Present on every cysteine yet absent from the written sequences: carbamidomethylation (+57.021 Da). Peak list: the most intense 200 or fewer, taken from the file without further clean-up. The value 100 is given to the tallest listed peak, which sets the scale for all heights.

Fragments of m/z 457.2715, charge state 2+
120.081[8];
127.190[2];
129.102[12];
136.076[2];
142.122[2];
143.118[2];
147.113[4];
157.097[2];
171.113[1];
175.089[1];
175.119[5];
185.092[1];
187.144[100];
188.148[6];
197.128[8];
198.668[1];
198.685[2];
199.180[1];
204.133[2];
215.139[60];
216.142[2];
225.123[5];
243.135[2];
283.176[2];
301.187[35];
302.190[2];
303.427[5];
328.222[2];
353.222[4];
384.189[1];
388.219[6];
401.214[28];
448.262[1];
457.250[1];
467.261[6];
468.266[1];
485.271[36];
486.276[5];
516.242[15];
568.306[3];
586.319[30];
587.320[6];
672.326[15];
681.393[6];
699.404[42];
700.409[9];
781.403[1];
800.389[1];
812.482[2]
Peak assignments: 147.113 [y1] | 204.133 [y2] | 301.187 [y3] | 388.219 [y4] | 485.271 [y5] | 586.319 [y6] | 699.404 [y7] | 812.482 [y8] | 215.139 [b2] | 328.222 [b3] | 129.102 [y1-H2O] | 283.176 [y3-H2O] | 467.261 [y5-H2O] | 568.306 [y6-H2O] | 681.393 [y7-H2O] | 197.128 [b2-H2O] | 187.144 [a2] | 448.262 [p-H2O++] | 157.097 [int PS-CO] | 185.092 [int PS] | 188.148 [a2 isotope] | 216.142 [b2 isotope] | 302.190 [y3 isotope] | 468.266 [y5-H2O isotope] | 486.276 [y5 isotope] | 587.320 [y6 isotope] | 700.409 [y7 isotope]
Peptide candidates:
* TLITPSPGK [99%]
Calculated mass: 912.5280 Da
Precursor mass error: +0.5 ppm
Neutral mass: 912.528 Da
Order not shown by the fragments: none

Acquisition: The proteins underwent trypsin digestion. Fragmented by HCD.